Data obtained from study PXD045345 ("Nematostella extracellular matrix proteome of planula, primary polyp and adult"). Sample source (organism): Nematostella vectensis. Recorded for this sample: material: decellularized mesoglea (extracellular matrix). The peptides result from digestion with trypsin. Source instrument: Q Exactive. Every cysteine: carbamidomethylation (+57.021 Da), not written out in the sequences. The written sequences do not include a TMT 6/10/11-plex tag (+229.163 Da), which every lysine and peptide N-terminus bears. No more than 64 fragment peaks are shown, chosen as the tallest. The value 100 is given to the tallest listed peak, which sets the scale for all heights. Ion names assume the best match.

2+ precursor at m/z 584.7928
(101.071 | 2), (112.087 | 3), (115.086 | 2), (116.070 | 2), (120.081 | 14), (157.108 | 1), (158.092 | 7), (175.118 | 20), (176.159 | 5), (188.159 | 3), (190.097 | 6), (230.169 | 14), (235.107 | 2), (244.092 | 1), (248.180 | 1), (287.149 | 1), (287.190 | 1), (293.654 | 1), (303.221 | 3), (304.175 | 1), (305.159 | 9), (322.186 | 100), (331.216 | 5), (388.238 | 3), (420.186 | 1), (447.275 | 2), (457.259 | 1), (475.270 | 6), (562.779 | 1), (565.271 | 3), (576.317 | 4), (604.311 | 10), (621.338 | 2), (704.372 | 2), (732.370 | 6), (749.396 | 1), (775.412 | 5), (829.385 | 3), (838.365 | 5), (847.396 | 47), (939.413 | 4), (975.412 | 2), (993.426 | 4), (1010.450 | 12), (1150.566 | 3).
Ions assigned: imm Q at 101.071, imm R-NH3 at 112.087, imm F at 120.081, y1-H2O at 157.108, y1-NH3 at 158.092, y1 at 175.118, cleaved tag at 230.169, QD internal at 244.092, a1 at 303.221, y2-H2O at 304.175, y2-NH3 at 305.159, y2 at 322.186, b1 at 331.216, b2 at 388.238, y3-NH3 at 420.186, a3 at 447.275, b3-H2O at 457.259, b3 at 475.270, y4 at 565.271, a4 at 576.317, b4 at 604.311, a5 at 704.372, b5 at 732.370, b6-H2O at 829.385, y7 at 838.365, b6 at 847.396
Ranking: {"TGSEQDFR": 0.99}
Molecular formula: C46[13C]4H78N13[15N]O18; Monoisotopic mass: 1167.5723 Da; Precursor error: -1.1 ppm; Matched intensity: 82%; Protein match: Peptidase S1 domain-containing protein (NEMVEDRAFT_v1g124911, A7SNJ9); Residues: 67-74; Protein's organism: Nematostella vectensis; Measured neutral mass: 1167.571 Da; Stretches of unproven order: none